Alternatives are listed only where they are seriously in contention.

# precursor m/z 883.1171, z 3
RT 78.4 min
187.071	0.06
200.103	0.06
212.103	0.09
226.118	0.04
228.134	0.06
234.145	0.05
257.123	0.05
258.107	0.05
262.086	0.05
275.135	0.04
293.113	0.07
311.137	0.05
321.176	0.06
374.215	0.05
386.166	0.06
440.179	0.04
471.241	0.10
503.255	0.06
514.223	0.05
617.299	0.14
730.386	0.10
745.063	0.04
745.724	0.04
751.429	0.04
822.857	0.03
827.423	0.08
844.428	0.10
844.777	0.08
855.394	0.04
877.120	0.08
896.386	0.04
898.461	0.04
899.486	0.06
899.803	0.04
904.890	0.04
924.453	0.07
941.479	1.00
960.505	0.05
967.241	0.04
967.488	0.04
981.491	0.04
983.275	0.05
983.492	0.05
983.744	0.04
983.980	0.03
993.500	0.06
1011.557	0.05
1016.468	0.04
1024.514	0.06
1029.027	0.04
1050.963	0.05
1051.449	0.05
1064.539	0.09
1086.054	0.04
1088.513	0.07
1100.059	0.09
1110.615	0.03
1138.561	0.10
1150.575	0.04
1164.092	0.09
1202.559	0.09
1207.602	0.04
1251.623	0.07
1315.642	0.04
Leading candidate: DALDRSMVEEGTGLRLLEAAAQSSK, probable, 90%
Chemical formula: C109H187N33O41S | Bond coverage: 9 of 24 | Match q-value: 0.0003 | Taxon: Mus musculus | Neutral mass: 2646.329 Da | Residues whose order the peaks leave open: L3-E10, G11-E18, S24-K25
Interpreted peaks: 187.071 [b2], 234.145 [y2], 321.176 [y3], 751.429 [y15 2+], 844.777 [y24 3+], 877.120 [precursor-H2O 3+], 993.500 [b18 2+], 1029.027 [b19 2+], 1064.539 [b20 2+], 1100.059 [b21 2+], 1164.092 [b22 2+], 1207.602 [b23 2+]

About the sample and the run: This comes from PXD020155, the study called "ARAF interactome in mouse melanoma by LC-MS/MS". Organism(s): Mus musculus. The sample was digested using trypsin. Fragmentation was carried out by HCD, with Q Exactive HF-X as the instrument.